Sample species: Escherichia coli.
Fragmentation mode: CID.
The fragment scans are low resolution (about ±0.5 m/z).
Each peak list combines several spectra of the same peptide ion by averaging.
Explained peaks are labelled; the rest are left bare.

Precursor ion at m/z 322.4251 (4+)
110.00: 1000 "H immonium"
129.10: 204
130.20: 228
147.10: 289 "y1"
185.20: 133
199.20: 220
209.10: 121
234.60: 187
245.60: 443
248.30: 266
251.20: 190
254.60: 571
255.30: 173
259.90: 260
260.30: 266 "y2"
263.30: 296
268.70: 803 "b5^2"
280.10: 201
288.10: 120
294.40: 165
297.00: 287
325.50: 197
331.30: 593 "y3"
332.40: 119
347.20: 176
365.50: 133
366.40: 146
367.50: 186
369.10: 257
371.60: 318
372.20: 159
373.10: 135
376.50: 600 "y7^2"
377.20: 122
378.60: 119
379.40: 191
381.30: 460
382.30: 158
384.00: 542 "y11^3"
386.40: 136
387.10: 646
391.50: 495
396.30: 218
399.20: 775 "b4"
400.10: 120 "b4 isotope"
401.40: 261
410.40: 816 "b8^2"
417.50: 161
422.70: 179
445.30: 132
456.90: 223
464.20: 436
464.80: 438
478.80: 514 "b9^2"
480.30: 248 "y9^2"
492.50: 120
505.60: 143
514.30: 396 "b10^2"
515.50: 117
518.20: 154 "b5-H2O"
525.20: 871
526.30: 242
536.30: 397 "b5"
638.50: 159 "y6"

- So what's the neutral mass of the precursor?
  1285.671 Da, from (m/z − 1.00728) × 4.

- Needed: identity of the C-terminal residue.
  Lysine, i.e. K.

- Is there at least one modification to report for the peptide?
  No, nothing to report.

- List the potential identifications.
  HSCAHLLGHAIK [0.99]

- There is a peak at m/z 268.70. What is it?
  The peak at m/z 268.70 is b5^2: the first 5 residues (HSCAH), charge 2+.

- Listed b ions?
  b4, b5, b8, b9 and b10.